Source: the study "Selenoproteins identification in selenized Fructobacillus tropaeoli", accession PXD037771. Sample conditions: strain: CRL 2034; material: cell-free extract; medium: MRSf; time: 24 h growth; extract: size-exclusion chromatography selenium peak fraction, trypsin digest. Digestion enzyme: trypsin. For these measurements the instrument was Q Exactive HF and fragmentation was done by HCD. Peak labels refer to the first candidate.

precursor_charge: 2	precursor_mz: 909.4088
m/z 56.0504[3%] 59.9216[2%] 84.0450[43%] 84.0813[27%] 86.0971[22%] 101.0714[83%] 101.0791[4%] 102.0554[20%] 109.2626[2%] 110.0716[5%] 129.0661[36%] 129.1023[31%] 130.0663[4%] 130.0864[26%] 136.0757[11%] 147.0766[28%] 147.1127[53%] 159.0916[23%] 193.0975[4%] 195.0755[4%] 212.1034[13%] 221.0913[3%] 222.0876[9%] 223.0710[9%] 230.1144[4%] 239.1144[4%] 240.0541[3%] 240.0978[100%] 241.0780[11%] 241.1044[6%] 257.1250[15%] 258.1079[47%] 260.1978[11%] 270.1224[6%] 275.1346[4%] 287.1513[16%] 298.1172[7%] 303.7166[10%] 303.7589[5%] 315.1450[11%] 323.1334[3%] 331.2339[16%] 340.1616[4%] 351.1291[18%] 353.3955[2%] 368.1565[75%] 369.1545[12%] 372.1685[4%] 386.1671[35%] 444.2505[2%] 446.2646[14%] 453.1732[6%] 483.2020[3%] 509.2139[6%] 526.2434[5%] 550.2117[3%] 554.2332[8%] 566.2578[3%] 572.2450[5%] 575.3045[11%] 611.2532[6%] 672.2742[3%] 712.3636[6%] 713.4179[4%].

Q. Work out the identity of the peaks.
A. 240.0978 (b(2)-H2O) | 101.0714 (imm Q) | 368.1565 (b(3)-H2O) | 147.1127 (y(1)) | 258.1079 (b(2)) | 84.0450 (imm E-H2O) | 386.1671 (b(3)) | 129.1023 (y(1)-H2O) | 84.0813 (imm K-NH3) | 130.0864 (y(1)-NH3) | 159.0916 (imm W) | 86.0971 (imm L/I) | 102.0554 (a(1)) | 331.2339 (y(3)) | 287.1513 (internal QW-CO) | 257.1250 (internal QQ) | 446.2646 (y(4)) | 575.3045 (y(5)) | 136.0757 (imm Y) | 260.1978 (y(2)) | 315.1450 (internal QW) | 554.2332 (b(4)-H2O) | 611.2532 (b(5)-H2O) | 712.3636 (y(6)) | 453.1732 (internal AHED) | 572.2450 (b(4)) | 110.0716 (imm H) | 193.0975 (internal GY-CO) | 230.1144 (a(2)) | 372.1685 (internal QWG) | 221.0913 (internal GY)

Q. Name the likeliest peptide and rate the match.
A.
* EQQWGYDQAHEDAIK (confidence 99%)